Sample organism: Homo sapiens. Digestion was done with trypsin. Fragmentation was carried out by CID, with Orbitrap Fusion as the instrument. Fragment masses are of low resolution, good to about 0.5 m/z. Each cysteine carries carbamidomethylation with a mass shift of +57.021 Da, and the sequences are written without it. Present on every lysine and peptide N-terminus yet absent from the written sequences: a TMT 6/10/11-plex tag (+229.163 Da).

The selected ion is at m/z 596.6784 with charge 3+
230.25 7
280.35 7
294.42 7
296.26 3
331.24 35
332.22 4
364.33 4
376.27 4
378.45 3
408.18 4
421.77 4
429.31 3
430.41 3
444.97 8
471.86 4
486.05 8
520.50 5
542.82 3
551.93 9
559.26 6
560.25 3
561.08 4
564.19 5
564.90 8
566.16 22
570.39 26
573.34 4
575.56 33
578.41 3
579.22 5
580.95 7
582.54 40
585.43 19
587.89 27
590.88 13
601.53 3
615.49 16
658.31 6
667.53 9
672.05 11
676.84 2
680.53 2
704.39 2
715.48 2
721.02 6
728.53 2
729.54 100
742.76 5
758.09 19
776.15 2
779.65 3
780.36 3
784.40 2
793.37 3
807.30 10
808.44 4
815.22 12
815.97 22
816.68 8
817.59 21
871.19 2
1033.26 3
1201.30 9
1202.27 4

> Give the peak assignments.
y3: 331.24
y5: 559.26
b6^2+: 566.16
parent-18^3+: 590.88
y11^2+: 601.53
b7^2+: 615.49
y6: 658.31
b2-17: 667.53
b8^2+: 672.05
b9^2+: 729.54
b10^2+: 758.09
b11^2+: 807.30

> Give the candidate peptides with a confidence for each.
1. KPASQCVLDGVR: firm

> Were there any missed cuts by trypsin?
Zero.